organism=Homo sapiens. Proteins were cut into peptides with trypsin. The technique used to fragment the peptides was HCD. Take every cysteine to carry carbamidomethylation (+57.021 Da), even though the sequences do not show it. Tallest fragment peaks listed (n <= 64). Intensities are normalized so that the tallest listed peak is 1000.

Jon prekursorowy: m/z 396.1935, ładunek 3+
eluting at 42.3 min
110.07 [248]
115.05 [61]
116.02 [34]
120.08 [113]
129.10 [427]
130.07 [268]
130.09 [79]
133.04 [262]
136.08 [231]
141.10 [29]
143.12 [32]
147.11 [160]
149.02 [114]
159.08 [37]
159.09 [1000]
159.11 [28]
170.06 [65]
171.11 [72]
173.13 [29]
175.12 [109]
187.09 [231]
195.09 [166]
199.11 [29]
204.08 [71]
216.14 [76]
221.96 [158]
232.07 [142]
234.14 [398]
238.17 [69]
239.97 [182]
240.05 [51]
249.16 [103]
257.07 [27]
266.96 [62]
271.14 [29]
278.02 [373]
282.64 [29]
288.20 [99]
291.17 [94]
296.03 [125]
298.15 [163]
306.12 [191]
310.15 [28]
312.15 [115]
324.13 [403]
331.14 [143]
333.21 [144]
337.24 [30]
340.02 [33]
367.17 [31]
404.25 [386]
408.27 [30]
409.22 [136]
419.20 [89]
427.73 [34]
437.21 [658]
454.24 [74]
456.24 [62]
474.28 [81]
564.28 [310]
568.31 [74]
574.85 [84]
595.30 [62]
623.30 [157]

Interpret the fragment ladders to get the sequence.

A precursor at m/z 396.1935 with charge 3+ means a neutral mass of 1185.559 Da.

Series: y; read from: C-terminus; start: water plus a proton (19.018):
y1 147.11: +128.09 = K
y2 234.14: +87.03 = S
y3 333.21: +99.07 = V
y4 404.25: +71.04 = A
y5 564.28: +160.03 = C(+57.02)
Gap between the last y ion and the whole peptide (MH+): 622.29 = a gap (residues unknown)

Series: b; read from: N-terminus; start: a proton (1.007):
b2 195.09: +194.08 = perhaps G + H (order unknown)
b3 324.13: +129.04 = E
b4 437.21: +113.08 = L/I
b5 623.30: +186.09 = W

So far the sequence reads <194.08>ELWCAVSK, with masses in place of the unread parts. Read L as L or I.

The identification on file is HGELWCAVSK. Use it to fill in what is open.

194.08 Da is HG, whose residues add up to 194.080.
The whole peptide comes to 1185.560 Da, against 1185.559 measured.

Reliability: 0.99
Labelled peaks: immonium H (110.07) | y1-H2O (129.10) | y1-NH3 (130.09) | immonium C(cam) (133.04) | int AV-CO (143.12) | y1 (147.11) | immonium W (159.09) | int AV (171.11) | b2 (195.09) | int CA-CO (204.08) | y2-H2O (216.14) | int CA (232.07) | y2 (234.14) | y5^2 (282.64) | b3-H2O (306.12) | b5^2 (312.15) | b3 (324.13) | int CAV (331.14) | y3 (333.21) | y6-NH3^2 (367.17) | y4 (404.25) | a4 (409.22) | b4-H2O (419.20) | b4 (437.21) | y5 (564.28) | a5 (595.30) | b5 (623.30)